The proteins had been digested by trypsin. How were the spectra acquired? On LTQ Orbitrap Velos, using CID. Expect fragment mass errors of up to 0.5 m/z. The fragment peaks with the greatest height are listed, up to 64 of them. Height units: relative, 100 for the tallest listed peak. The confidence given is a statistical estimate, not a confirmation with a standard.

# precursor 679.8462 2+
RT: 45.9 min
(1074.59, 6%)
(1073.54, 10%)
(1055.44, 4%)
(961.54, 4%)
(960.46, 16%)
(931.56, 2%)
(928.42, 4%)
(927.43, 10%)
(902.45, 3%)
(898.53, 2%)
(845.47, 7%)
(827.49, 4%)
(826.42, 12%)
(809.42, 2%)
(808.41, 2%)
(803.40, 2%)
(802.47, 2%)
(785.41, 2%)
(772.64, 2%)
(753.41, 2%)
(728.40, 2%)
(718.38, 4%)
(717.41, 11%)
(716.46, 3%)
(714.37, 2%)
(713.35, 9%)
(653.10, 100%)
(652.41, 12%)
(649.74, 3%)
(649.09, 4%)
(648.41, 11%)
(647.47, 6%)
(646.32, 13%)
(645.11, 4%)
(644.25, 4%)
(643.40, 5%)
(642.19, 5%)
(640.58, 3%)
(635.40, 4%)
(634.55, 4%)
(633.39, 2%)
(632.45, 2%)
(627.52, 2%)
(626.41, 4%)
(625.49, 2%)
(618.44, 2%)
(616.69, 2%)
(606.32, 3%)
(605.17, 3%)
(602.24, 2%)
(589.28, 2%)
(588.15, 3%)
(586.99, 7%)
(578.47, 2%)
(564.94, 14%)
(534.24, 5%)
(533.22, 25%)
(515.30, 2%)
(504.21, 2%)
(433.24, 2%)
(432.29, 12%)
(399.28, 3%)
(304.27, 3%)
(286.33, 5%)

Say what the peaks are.
533.22  y5
960.46  y9
646.32  y6
432.29  y4
826.42  b8
717.41  y7
927.43  b9
1073.54  y10
713.35  b7
845.47  y8
647.47  y6 isotope
1074.59  y10 isotope
534.24  y5 isotope
961.54  y9 isotope
928.42  b9 isotope
718.38  y7 isotope
304.27  y2
399.28  b4
714.37  b7 isotope
433.24  y4 isotope
809.42  b8-NH3
808.41  b8-H2O

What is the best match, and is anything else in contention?
DAVLDQAITGAER
Probability: 99%

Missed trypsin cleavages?
No site was missed.